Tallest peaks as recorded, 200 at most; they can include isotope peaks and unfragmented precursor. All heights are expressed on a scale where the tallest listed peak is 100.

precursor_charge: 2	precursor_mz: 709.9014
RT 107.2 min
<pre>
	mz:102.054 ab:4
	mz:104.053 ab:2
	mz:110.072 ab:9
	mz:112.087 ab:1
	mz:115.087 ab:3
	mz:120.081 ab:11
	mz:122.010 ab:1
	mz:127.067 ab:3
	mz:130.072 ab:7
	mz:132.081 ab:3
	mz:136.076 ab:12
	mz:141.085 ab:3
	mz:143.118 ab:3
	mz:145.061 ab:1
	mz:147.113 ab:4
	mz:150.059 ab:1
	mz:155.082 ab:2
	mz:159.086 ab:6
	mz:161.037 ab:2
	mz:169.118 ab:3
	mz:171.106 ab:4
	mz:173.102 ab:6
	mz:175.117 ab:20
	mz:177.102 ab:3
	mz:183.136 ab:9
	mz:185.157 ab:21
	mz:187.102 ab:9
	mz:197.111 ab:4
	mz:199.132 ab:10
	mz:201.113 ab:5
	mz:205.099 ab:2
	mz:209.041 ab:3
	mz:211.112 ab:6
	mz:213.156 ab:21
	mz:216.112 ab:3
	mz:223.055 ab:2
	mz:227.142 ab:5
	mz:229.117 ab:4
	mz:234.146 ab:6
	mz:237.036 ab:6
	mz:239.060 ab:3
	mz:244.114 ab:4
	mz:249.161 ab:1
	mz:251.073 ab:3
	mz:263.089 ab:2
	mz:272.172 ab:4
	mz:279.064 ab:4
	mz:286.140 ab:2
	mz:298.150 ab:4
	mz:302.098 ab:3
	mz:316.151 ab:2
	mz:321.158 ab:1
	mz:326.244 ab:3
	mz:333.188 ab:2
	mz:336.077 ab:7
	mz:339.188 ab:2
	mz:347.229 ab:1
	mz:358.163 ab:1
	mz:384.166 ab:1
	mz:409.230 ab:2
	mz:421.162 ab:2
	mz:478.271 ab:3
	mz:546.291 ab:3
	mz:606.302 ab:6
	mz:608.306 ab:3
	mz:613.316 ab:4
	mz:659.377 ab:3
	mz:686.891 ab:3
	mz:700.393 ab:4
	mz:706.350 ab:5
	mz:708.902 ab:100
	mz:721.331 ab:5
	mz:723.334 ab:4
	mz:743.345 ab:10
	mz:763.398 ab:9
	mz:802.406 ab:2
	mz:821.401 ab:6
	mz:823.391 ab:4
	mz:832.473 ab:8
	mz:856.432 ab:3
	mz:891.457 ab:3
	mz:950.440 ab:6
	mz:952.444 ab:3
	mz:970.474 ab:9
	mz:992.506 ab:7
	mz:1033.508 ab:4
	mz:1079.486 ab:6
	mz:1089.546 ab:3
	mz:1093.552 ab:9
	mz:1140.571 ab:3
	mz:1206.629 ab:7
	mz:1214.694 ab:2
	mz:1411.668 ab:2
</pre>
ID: VLLTTQGIDMISK
Est. probability: 0.99
Mods: none
Calculated monoisotopic mass: 1417.7851 Da
Explained intensity: 14%
Backbone bonds with an ion: 9 of 12
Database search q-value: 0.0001
Protein match: Dynein heavy chain, cytosolic (DYNC1H1, F1NKL4)
Residues: 4336-4348
Neutral mass: 1417.788 Da
Residues the ladder does not order: V1-L2, G7-D9
Labelled peaks:
147.113 y(1)
234.146 y(2)
347.229 y(3)
478.271 y(4)
763.398 y(7)
891.457 y(8)
992.506 y(9)
1093.552 y(10)
1206.629 y(11)
213.156 b(2)
326.244 b(3)
104.053 imm(M)

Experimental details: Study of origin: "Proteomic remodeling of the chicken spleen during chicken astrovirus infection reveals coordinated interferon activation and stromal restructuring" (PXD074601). Organism of origin: Gallus gallus. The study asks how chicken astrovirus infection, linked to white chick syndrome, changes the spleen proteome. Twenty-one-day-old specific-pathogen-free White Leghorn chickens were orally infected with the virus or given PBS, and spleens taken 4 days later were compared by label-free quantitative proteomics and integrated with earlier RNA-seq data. Sample details: strain: specific-pathogen-free White Leghorn; material: spleen; time: 4 days post-infection. Enzyme used for proteolysis: trypsin. Instrument = Q Exactive.